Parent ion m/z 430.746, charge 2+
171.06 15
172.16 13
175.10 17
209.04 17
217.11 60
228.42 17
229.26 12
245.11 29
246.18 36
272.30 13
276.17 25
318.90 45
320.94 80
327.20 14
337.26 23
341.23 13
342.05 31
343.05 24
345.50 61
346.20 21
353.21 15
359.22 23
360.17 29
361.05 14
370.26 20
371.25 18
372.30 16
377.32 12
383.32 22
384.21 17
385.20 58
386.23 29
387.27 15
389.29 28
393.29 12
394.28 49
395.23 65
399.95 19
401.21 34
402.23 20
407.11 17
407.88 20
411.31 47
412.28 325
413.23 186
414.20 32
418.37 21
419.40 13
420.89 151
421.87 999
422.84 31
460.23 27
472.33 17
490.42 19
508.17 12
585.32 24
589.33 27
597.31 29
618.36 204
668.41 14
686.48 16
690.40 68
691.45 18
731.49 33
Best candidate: SSTLSLPR
Confidence: 0.99
Modifications: none
Monoisotopic mass: 859.4763 Da
Matched intensity: 34%
From protein: T cell receptor alpha variable 4 (TRAV4, A0A0B4J268)
Location: 87-94
Measured neutral mass: 859.477 Da
Peak annotations:
  276.17 b3
  385.20 y3
  389.29 b4
  421.87 prec-H2O 2+
  585.32 y5
  589.33 b6

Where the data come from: Organism(s): Homo sapiens. Recorded for this sample: material: carotid atherosclerotic plaque tissue; clinical group: carotid atherosclerosis; method: SDS-PAGE in-gel tryptic digest, label-free LC-MS/MS; fraction: gel band 11. The peptides result from digestion with trypsin. The fragmentation method was CID. Fragment m/z values are accurate only to about 0.5.